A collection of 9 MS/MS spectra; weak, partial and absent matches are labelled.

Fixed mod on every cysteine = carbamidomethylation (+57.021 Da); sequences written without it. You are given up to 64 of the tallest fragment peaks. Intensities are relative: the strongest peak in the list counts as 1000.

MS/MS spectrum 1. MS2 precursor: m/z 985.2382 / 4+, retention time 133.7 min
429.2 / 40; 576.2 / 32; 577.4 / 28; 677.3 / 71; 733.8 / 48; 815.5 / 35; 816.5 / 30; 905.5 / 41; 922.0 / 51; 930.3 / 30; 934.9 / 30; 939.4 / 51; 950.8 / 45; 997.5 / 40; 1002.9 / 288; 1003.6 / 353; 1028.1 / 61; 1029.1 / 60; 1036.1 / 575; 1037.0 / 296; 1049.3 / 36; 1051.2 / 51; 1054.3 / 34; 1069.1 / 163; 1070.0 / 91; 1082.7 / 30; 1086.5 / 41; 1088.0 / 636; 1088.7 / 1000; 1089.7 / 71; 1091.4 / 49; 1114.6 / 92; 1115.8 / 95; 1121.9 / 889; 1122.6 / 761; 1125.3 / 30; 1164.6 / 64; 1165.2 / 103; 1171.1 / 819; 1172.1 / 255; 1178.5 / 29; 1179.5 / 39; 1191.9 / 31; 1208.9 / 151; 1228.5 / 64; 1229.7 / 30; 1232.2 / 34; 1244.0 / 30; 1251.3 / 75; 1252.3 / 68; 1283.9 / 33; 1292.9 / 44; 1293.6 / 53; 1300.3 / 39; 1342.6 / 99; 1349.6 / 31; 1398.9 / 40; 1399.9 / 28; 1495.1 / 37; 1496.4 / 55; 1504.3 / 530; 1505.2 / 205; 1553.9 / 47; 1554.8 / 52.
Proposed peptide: GEELFTGVVPILVELDGDVNGHK[Label:13C(6)15N(2)]FSVSGEGEGDATYGK[Label:13C(6)15N(2)] [0.90]
Peak assignments: 429.2 -> b4, 576.2 -> b5, 677.3 -> b6, 905.5 -> y9, 1002.9 -> y29^3, 1028.1 -> y20^2, 1036.1 -> y30^3, 1088.0 -> y32^3, 1091.4 -> y11, 1115.8 -> y33-H2O^3, 1121.9 -> y33^3, 1178.5 -> y12, 1292.9 -> y25^2, 1342.6 -> y26^2, 1398.9 -> y27^2

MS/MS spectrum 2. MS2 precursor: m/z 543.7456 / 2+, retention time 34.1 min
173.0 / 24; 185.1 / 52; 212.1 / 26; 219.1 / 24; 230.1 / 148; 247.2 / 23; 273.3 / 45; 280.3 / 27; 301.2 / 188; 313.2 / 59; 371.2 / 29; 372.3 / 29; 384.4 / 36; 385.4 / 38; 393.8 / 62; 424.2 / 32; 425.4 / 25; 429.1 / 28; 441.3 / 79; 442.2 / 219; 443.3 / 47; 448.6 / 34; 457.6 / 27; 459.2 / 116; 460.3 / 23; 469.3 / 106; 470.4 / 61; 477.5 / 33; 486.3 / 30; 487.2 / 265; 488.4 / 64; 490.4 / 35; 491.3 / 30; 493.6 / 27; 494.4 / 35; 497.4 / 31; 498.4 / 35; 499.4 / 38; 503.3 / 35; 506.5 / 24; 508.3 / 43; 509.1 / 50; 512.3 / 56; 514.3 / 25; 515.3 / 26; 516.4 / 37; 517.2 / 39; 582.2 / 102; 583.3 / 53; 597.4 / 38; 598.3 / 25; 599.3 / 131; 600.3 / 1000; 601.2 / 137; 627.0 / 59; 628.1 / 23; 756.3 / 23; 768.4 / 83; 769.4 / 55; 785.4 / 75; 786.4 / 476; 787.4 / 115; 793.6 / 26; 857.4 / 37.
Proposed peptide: DGGAWGTEQR[Label:13C(6)15N(4)] [0.99]
Peak assignments: 173.0 -> b2, 185.1 -> y1, 212.1 -> b3-H2O, 230.1 -> b3, 301.2 -> b4, 313.2 -> y2, 442.2 -> y3, 443.3 -> y3 isotope, 459.2 -> a5, 469.3 -> b5-H2O, 487.2 -> b5, 488.4 -> b5 isotope, 582.2 -> y5-H2O, 600.3 -> y5, 601.2 -> y5 isotope, 756.3 -> b8-H2O, 768.4 -> y6-H2O, 786.4 -> y6, 787.4 -> y6 isotope, 857.4 -> y7

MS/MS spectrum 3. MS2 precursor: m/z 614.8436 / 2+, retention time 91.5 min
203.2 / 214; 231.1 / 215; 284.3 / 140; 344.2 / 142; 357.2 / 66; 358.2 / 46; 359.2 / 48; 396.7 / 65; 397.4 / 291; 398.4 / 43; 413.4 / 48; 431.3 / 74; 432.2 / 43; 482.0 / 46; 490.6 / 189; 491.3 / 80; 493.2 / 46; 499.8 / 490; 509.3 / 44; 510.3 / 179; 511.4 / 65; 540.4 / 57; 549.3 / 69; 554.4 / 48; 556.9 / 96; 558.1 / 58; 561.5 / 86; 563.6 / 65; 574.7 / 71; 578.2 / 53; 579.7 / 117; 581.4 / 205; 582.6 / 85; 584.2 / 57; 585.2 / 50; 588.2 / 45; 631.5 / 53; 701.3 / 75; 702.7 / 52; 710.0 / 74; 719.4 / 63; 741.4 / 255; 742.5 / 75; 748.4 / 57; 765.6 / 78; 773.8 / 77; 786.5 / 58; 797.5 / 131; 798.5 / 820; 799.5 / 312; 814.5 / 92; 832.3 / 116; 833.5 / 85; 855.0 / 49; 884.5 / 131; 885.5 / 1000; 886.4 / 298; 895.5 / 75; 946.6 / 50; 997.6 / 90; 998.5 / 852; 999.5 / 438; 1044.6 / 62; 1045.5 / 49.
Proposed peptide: MVLSGCAIIVR[Label:13C(6)15N(4)] [0.99]
Peak assignments: 203.2 -> a2, 231.1 -> b2, 284.3 -> y2, 344.2 -> b3, 397.4 -> y3, 398.4 -> y3 isotope, 413.4 -> b4-H2O, 431.3 -> b4, 499.8 -> y9^2, 510.3 -> y4, 511.4 -> y4 isotope, 549.3 -> y10^2, 581.4 -> y5, 582.6 -> y5 isotope, 701.3 -> b7-H2O, 719.4 -> b7, 741.4 -> y6, 742.5 -> y6 isotope, 798.5 -> y7, 799.5 -> y7 isotope, 814.5 -> b8-H2O, 832.3 -> b8, 885.5 -> y8, 886.4 -> y8 isotope, 998.5 -> y9, 999.5 -> y9 isotope, 1044.6 -> b10, 1045.5 -> b10 isotope

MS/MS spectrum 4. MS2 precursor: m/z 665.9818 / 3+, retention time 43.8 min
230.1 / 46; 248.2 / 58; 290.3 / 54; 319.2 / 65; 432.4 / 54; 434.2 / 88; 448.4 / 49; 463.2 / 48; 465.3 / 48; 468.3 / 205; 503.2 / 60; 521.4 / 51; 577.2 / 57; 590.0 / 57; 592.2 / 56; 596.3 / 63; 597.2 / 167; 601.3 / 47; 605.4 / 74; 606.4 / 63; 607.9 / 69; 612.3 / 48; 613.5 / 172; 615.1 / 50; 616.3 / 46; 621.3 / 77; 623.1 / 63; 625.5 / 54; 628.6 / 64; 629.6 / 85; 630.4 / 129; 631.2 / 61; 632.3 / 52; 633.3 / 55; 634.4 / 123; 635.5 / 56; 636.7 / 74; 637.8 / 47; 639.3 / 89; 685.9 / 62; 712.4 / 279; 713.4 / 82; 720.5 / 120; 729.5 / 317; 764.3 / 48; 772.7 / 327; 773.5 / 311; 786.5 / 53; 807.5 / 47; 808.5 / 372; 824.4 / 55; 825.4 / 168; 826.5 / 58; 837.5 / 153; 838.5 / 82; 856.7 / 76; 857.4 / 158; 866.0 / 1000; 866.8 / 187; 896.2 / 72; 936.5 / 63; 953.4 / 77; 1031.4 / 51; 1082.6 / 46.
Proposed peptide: EK[Label:13C(6)15N(2)]DASSCQEQLDEFR[Label:13C(6)15N(4)]K[Label:13C(6)15N(2)] [0.99]
Peak assignments: 248.2 -> b2-H2O, 434.2 -> b4-H2O, 468.3 -> y3, 597.2 -> y4, 685.9 -> y10^2, 712.4 -> y5, 713.4 -> y5 isotope, 720.5 -> y11-H2O^2, 729.5 -> y11^2, 772.7 -> y12^2, 807.5 -> y6-H2O, 808.5 -> y13^2, 825.4 -> y6, 826.5 -> y6 isotope, 866.0 -> y14^2, 936.5 -> y7-NH3, 953.4 -> y7, 1082.6 -> y8

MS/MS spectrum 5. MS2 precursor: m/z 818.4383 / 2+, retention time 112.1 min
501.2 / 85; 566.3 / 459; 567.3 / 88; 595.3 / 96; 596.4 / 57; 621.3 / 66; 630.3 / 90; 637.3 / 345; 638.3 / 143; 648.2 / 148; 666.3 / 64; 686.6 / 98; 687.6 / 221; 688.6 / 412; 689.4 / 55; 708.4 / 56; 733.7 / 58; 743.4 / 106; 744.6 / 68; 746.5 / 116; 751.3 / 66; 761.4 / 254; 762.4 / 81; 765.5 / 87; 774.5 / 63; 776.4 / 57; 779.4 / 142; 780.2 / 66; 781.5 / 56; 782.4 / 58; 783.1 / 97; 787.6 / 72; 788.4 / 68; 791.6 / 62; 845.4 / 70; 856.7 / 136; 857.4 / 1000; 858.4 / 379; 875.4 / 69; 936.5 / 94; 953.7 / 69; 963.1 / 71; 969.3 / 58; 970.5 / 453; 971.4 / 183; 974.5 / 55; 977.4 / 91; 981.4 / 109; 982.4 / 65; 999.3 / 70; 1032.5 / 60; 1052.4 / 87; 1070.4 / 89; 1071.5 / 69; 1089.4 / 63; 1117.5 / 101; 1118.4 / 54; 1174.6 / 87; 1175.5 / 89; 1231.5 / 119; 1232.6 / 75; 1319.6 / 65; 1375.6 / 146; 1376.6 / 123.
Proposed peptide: FLGSGGFIGYAPNLSK[Label:13C(6)15N(2)] [0.99]
Peak assignments: 501.2 -> b6-H2O, 566.3 -> y5, 567.3 -> y5 isotope, 637.3 -> y6, 638.3 -> y6 isotope, 648.2 -> b7-H2O, 666.3 -> b7, 688.6 -> y14^2, 751.3 -> a8, 761.4 -> b8-H2O, 762.4 -> b8-H2O isotope, 779.4 -> b8, 780.2 -> b8 isotope, 782.4 -> y7-H2O, 857.4 -> y8, 858.4 -> y8 isotope, 970.5 -> y9, 971.4 -> y9 isotope, 981.4 -> b10-H2O, 982.4 -> b10-H2O isotope, 999.3 -> b10, 1052.4 -> b11-H2O, 1070.4 -> b11, 1071.5 -> b11 isotope, 1117.5 -> y10, 1118.4 -> y10 isotope, 1174.6 -> y11, 1231.5 -> y12, 1232.6 -> y12 isotope, 1375.6 -> y14, 1376.6 -> y14 isotope

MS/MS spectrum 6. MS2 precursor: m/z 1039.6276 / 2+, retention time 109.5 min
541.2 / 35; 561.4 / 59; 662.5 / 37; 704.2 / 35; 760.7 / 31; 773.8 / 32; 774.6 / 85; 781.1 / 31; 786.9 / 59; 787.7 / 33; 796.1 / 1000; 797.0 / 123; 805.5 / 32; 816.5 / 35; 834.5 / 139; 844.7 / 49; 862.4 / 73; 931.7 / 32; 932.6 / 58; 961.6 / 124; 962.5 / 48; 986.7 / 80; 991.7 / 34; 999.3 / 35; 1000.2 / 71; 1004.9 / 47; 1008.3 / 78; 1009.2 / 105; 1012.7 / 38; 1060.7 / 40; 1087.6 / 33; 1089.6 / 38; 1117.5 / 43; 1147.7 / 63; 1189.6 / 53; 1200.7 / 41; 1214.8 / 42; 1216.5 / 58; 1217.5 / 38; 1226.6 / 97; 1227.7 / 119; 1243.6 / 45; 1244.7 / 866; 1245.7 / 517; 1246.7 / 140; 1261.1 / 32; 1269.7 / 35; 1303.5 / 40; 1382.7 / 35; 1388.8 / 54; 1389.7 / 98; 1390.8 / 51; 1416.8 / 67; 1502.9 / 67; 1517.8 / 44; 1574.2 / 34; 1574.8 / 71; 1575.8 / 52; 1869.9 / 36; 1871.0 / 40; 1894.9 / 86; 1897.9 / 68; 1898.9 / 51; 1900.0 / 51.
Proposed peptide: LTSADALR[Label:13C(6)]PSVVSITGPLIR[Label:13C(6)] [0.99]
Peak assignments: 541.2 -> b6-H2O, 561.4 -> y5, 662.5 -> y6, 796.1 -> y15^2, 816.5 -> b8-H2O, 834.5 -> b8, 862.4 -> y8, 932.6 -> y18^2, 961.6 -> y9, 962.5 -> y9 isotope, 1060.7 -> y10, 1089.6 -> a11, 1117.5 -> b11, 1147.7 -> y11, 1216.5 -> b12, 1217.5 -> b12 isotope, 1226.6 -> y12-H2O, 1227.7 -> y12-NH3, 1244.7 -> y12, 1245.7 -> y12 isotope, 1303.5 -> b13, 1389.7 -> y13-NH3, 1390.8 -> y13-NH3 isotope, 1416.8 -> b14, 1502.9 -> y14-NH3, 1517.8 -> b15, 1574.8 -> b16, 1575.8 -> b16 isotope, 1897.9 -> b19, 1898.9 -> b19 isotope

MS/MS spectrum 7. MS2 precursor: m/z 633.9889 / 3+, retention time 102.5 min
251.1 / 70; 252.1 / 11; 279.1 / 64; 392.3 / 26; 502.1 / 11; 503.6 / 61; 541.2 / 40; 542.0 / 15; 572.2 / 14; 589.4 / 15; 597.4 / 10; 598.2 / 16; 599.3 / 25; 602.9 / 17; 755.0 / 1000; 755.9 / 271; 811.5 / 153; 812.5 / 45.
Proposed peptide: DYIPVDQEELR[Label:13C(6)15N(4)]DYVK[Label:13C(6)15N(2)] [0.80]
Peak assignments: 251.1 -> a2, 279.1 -> b2, 392.3 -> b3, 599.3 -> y9^2, 755.0 -> y12^2, 811.5 -> y6, 812.5 -> y6 isotope

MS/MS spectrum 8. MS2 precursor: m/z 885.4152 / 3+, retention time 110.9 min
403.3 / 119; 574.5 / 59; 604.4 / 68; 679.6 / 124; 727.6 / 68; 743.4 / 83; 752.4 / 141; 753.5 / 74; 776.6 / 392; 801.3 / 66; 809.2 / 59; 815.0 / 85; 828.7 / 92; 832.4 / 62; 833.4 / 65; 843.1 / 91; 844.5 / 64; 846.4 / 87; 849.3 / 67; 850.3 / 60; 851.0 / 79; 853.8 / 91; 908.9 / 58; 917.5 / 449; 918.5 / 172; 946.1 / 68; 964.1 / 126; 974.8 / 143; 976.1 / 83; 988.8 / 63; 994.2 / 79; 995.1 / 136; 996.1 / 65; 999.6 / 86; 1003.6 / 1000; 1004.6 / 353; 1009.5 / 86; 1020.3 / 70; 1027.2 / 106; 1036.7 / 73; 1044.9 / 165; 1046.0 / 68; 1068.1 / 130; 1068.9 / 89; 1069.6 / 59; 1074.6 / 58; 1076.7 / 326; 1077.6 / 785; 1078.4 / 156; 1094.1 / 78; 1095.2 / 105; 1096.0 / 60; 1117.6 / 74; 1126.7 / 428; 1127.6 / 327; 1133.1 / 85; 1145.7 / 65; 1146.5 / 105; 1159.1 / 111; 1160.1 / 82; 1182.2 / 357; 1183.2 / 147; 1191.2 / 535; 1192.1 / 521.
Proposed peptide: CIEVM[Oxidation]GDGCLNNEHFEELGGILK[Label:2H(4)] [0.99]
Peak assignments: 403.3 -> b3, 604.4 -> y6, 743.4 -> y13-H2O^2, 752.4 -> y13^2, 809.2 -> y14^2, 844.5 -> y8-H2O, 917.5 -> y16^2, 974.8 -> y17^2, 1003.6 -> y18^2, 1009.5 -> y9, 1020.3 -> b9-H2O, 1068.1 -> y19-H2O^2, 1076.7 -> y19^2, 1117.6 -> y20-H2O^2, 1126.7 -> y20^2, 1146.5 -> y10, 1191.2 -> y21^2

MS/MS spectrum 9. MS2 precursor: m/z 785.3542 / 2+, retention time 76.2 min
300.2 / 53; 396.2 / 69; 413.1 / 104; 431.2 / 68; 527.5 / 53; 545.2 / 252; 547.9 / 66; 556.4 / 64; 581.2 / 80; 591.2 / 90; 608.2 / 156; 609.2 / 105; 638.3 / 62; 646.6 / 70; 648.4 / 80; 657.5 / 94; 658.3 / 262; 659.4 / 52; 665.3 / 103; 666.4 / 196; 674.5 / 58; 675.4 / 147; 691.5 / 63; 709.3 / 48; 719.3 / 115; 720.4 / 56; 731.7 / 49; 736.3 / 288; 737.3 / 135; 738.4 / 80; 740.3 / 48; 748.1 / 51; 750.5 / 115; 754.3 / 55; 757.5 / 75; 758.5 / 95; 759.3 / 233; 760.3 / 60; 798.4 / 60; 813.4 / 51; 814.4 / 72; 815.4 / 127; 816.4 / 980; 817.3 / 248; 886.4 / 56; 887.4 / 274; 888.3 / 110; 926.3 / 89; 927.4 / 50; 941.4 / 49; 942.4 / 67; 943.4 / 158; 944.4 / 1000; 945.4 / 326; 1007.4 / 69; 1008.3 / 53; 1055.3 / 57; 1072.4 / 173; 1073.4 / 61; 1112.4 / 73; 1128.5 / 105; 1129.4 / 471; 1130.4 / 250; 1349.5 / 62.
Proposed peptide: GYGYGQGAGTLNMDR[Label:13C(6)15N(4)] [0.99]
Peak assignments: 300.2 -> y2, 413.1 -> a4 or y3-H2O, 431.2 -> y3, 545.2 -> y4, 608.2 -> b6-H2O, 658.3 -> y5, 659.4 -> y5 isotope, 665.3 -> b7-H2O, 675.4 -> y13^2, 736.3 -> b8-H2O, 754.3 -> b8, 759.3 -> y6, 760.3 -> y6 isotope, 798.4 -> y7-H2O, 816.4 -> y7, 817.3 -> y7 isotope, 887.4 -> y8, 888.3 -> y8 isotope, 926.3 -> y9-H2O, 944.4 -> y9, 945.4 -> y9 isotope, 1007.4 -> b11-H2O, 1055.3 -> y10-NH3, 1072.4 -> y10, 1073.4 -> y10 isotope, 1112.4 -> y11-NH3, 1129.4 -> y11, 1130.4 -> y11 isotope, 1349.5 -> y13

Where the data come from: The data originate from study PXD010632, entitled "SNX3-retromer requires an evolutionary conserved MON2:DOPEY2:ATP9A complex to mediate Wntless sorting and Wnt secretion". Organism(s): Homo sapiens. Recorded for this sample: strain: RPE-1; material: cell lysate; extract: GFP nanotrap immunoprecipitation; silac channels: GFP (light), GFP-SNX3 (medium), GFP-SNX12 (heavy). Digestion: trypsin. The measurements used LTQ Orbitrap Velos as the mass spectrometer and CID for fragmentation. The fragment scans are low resolution (about ±0.5 m/z).